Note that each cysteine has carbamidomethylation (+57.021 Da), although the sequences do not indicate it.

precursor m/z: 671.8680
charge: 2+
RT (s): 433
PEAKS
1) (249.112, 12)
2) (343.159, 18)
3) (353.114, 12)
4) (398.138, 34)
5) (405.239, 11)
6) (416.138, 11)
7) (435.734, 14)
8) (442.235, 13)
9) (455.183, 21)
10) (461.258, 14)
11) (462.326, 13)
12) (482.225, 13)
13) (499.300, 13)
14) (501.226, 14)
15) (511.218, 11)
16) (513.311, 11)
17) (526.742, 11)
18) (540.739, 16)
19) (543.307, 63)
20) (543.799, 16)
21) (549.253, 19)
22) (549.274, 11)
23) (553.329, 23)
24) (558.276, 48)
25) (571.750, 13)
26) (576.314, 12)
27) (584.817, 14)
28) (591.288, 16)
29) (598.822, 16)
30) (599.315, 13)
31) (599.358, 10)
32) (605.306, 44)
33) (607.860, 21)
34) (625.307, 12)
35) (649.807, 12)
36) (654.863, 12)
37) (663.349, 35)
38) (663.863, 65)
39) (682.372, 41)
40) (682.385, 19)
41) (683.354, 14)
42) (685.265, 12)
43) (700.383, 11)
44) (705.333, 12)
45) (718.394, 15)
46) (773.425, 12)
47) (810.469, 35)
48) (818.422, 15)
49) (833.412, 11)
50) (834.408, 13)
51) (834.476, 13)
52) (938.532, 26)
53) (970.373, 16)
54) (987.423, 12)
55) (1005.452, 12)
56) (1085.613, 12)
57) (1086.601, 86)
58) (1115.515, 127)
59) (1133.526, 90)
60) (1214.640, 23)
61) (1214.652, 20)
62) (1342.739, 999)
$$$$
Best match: KEFQKEQHLR [0.90]
PTMs: none | Elemental formula: C59H95N19O17 | Monoisotopic mass: 1341.7153 Da | Backbone bonds with an ion: 7 of 9 | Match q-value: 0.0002 | Measured neutral mass: 1341.721 Da | Order taken from the database: Q7-L9
Peak assignments: 461.258 -> y7-NH3++; 543.307 -> y8++; 553.329 -> y4+; 584.817 -> b9++; 598.822 -> y9-H2O++; 599.315 -> y9-NH3++; 682.372 -> y5+; 810.469 -> y6+; 938.532 -> y7+; 1214.640 -> y9+; 1342.739 -> parent+

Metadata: The origin of the sample is Arabidopsis thaliana. Conditions of this sample: material: seedlings; time: 10 days; extract: anti-GFP immunoprecipitation. The protease here was trypsin. The mass spectrometer used was timsTOF Pro, with CID as the fragmentation method.